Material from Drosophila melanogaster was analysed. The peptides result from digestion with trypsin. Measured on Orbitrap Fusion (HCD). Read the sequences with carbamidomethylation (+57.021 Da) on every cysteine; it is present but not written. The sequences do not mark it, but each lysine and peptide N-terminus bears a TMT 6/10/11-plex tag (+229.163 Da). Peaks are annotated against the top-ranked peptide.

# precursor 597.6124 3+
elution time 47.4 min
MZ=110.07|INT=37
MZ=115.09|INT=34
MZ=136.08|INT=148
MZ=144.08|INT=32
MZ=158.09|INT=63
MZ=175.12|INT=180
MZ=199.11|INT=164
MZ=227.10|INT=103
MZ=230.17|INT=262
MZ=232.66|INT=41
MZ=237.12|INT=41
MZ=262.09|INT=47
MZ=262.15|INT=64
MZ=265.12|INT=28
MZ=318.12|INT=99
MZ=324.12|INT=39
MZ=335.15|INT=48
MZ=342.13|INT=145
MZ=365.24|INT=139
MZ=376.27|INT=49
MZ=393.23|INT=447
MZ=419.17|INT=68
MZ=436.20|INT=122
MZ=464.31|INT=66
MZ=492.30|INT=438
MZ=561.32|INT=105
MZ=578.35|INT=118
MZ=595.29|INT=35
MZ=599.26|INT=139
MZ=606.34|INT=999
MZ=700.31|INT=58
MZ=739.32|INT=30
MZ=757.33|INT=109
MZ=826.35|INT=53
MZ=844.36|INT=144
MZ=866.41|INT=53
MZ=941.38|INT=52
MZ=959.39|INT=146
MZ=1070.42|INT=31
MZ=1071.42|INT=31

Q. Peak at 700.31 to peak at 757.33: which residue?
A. They sit 57.02 apart, and that matches glycine (G) (residue mass 57.02).

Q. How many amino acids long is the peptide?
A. 13 residues long.

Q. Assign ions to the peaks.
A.
- 136.08: immonium Y
- 158.09: y1-NH3
- 175.12: y1
- 199.11: PE-CO internal
- 227.10: PE internal
- 230.17: whole tag
- 237.12: TY-CO internal
- 262.09: TC internal
- 265.12: TY internal
- 318.12: y2-NH3
- 324.12: PED-H2O internal
- 335.15: y2
- 342.13: PED internal
- 365.24: a1
- 393.23: b1
- 419.17: y3-NH3
- 436.20: y3
- 464.31: a2
- 492.30: b2
- 578.35: a3
- 599.26: y4
- 606.34: b3
- 700.31: y5
- 739.32: y6-H2O
- 757.33: y6
- 826.35: y7-H2O
- 844.36: y7
- 941.38: y8-H2O
- 959.39: y8
- 1070.42: y9-H2O
- 1071.42: y9-H2O M+1

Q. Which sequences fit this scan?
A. YVNPEDSGTYTCR
Posterior probability: 99%
Alternatives: none

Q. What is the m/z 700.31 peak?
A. Identity of m/z 700.31: y5 - the last 5 residues (TYTCR), charge 1+.

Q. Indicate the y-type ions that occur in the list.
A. y1, y2, y3, y4, y5, y6, y7 and y8.

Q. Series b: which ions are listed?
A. b1, b2 and b3.

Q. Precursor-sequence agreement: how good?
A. +0.5 ppm, based on a calculated m/z of 597.6121.